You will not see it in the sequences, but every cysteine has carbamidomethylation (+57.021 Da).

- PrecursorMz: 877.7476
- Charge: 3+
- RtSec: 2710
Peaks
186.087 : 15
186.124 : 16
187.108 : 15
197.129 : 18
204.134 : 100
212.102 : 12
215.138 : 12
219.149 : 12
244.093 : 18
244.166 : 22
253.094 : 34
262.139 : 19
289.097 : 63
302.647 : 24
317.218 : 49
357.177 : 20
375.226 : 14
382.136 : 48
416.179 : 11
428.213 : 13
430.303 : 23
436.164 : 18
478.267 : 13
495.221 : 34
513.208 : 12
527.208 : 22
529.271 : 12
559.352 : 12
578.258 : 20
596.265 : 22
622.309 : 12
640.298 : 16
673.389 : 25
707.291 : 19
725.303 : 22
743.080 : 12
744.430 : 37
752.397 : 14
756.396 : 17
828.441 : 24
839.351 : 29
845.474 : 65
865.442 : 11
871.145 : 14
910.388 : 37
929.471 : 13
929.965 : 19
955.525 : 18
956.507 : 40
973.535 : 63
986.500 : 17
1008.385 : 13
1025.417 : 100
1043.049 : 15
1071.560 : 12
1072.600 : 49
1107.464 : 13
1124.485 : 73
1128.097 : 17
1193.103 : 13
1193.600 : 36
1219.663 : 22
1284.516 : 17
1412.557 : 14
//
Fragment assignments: 204.134 y2+, 317.218 y3+, 430.303 y4+, 559.352 y5+, 673.389 y6+, 744.430 y7+, 845.474 y8+, 973.535 y9+, 1072.600 y10+, 1219.663 y11+, 253.094 b2+, 382.136 b3+, 495.221 b4+, 596.265 b5+, 725.303 b6+, 839.351 b7+, 910.388 b8+, 1025.417 b9+, 513.208 b9++, 1124.485 b10+, 1284.516 b11+, 1412.557 b12+, 186.124 y2-H2O+, 187.108 y2-NH3+, 828.441 y8-NH3+, 955.525 y9-H2O+, 956.507 y9-NH3+, 478.267 y9-H2O++, 578.258 b5-H2O+, 707.291 b6-H2O+, 1008.385 b9-NH3+, 1107.464 b10-NH3+, 186.087 internal NA, 197.129 internal LT-H2O, 215.138 internal LT, 244.093 internal EN, 289.097 internal CQ, 357.177 internal NEL, 416.179 internal TENA, 428.213 internal ANEL, 436.164 internal CQF
Match: DHELTENADVCQFVQTANELIGK (almost certain, 99%)
Theoretical neutral mass: 2630.2282 Da
Mass error: -2.8 ppm
Matched intensity: 77%
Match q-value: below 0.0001
From protein: Lanc protein (EmuJ_001073250, A0A068YE30)
Neutral mass: 2630.221 Da

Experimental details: Biological source: Echinococcus multilocularis. Digested with trypsin. Fragmentation method: HCD.